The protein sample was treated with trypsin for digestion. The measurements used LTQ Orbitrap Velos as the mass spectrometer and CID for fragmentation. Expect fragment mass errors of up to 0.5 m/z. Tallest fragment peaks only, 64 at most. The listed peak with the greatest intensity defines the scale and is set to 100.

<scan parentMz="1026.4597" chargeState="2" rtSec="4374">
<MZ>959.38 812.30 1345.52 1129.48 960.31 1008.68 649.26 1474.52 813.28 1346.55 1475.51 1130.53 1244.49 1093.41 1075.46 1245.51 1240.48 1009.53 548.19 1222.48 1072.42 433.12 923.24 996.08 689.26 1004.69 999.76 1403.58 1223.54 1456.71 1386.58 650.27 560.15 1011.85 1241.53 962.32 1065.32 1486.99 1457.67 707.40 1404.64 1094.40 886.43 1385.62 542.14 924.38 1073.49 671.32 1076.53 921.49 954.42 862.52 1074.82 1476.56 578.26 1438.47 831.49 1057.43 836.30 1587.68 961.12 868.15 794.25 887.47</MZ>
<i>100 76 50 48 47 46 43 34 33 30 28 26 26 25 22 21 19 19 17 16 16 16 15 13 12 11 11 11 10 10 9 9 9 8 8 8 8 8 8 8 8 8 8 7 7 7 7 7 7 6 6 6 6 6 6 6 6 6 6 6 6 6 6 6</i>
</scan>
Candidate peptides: {"FDTTLETDGLFYTDSNGR": "confident"}
Mods: none
Elemental formula: C89H130N22O34
Precursor mass error: -3.5 ppm
Cleavages seen: 11 of 17
Precursor neutral mass: 2050.905 Da
Order not shown by the fragments: F1-T4, S15-R18
Fragment annotation:
y4	433.12
y5	548.19
y6	649.26
y7	812.30
y8	959.38
y9	1072.42
y10	1129.48
y11	1244.49
y12	1345.52
y13	1474.52
y14	1587.68
b5	578.26
b6	707.40
b8	923.24
b10	1093.41
b11	1240.48
b12	1403.58
y16-H2O^2	886.43
b5-H2O	560.15
b6-H2O	689.26
b9-H2O	962.32
b10-H2O	1075.46
b11-H2O	1222.48
b12-H2O	1385.62
y6 M+1	650.27
y7 M+1	813.28
b8 M+1	924.38
y8 M+1	960.31
y9 M+1	1073.49
b10-H2O M+1	1076.53
b10 M+1	1094.40
y10 M+1	1130.53
b11-H2O M+1	1223.54
b11 M+1	1241.53
y11 M+1	1245.51
y12 M+1	1346.55
b12 M+1	1404.64
y13 M+1	1475.51